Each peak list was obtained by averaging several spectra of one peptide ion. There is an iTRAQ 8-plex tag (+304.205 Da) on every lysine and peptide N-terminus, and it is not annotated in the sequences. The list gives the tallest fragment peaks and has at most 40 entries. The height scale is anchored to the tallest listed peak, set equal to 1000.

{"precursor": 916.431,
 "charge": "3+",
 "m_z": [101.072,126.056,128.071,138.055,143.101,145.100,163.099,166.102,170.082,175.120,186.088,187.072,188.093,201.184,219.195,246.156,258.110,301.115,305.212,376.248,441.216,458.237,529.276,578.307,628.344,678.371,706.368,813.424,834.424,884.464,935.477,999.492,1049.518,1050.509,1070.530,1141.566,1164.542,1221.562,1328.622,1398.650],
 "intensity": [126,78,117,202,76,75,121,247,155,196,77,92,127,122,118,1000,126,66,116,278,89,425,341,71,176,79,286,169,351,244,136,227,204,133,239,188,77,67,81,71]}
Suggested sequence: ADSGAQTNN(deam)GQAN(deam)AAADAGQVAPDAR, high, 85%; or ADSGAQTN(deam)NGQAN(deam)AAADAGQVAPDAR, very low, 15%
Positional isomers that this scan does not fully resolve.
Mods: deamidation on N9 and deamidation on N13; Explained intensity: 79%; Backbone bonds with an ion: 19 of 25; From protein: Uncharacterized protein YbgS (ybgS, P0AAV6); Order taken from the database: D2-S3, G4-A5, A12-A14, G19-Q20, P23-D24
Fragment annotation (top candidate): {"y1": 175.120, "y2": 246.156, "y4": 458.237, "y5": 529.276, "y6": 628.344, "y8": 813.424, "y9": 884.464, "y10": 999.492, "y11": 1070.530, "y12": 1141.566, "y15": 1398.650, "b1": 376.248, "b3": 578.307, "b5": 706.368, "b6": 834.424, "b7": 935.477, "b8": 1049.518, "b9": 1164.542, "b10": 1221.562, "y4-NH3": 441.216, "a5": 678.371, "int. GQ": 186.088, "int. AN(deam)": 187.072, "int. AN(deam)A": 258.110, "int. N(deam)GQ": 301.115, "imm(Q)": 101.072, "intact tag": 305.212, "b8 isotope": 1050.509}

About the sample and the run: The sample comes from Escherichia coli. Fragmentation: HCD.